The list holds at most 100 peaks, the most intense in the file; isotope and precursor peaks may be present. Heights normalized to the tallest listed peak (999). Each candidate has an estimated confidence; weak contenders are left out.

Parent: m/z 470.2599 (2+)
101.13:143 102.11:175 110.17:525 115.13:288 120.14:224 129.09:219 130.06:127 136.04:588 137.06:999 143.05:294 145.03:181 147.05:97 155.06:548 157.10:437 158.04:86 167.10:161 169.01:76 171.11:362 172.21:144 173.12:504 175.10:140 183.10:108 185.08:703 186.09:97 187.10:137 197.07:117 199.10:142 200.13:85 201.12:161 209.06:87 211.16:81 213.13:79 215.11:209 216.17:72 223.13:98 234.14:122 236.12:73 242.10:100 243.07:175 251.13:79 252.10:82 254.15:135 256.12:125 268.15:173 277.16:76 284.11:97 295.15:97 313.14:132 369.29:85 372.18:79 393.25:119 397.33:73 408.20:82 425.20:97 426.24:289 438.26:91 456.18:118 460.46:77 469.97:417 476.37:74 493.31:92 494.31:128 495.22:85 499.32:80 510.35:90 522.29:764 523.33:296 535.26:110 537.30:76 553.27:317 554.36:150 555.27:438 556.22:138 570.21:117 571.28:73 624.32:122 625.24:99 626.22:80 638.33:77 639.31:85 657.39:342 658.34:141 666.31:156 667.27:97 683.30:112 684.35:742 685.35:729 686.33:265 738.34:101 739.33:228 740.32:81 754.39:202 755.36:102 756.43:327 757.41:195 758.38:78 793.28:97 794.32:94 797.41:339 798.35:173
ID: AALEELQR[Label:13C(6)15N(4)]
P(correct): 0.99
Modifications: a heavy SILAC label on R8
Chemical formula: C33[13C]6H68N8[15N]4O14
Calculated monoisotopic mass: 938.5061 Da
Matched intensity: 22%
Source protein: Gamma-tubulin complex component 3 (TUBGCP3, Q96CW5)
Precursor neutral mass: 938.505 Da
Fragment assignments: 115.13: a2 | 143.05: b2 | 167.10: y1-H2O | 185.08: y1 | 256.12: b3 | 295.15: y2-H2O | 313.14: y2 | 408.20: y3-H2O | 426.24: y3 | 537.30: y4-H2O | 555.27: y4 | 556.22: y4 isotope | 666.31: y5-H2O | 684.35: y5 | 738.34: b7-NH3 | 797.41: y6 | 798.35: y6 isotope

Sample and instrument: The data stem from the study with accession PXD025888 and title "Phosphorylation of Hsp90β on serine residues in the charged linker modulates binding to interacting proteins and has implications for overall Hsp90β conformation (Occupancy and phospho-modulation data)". Species: Homo sapiens. Mass spectrometer: Orbitrap Fusion. Fragments were measured at unit resolution, so match them within 0.5 m/z.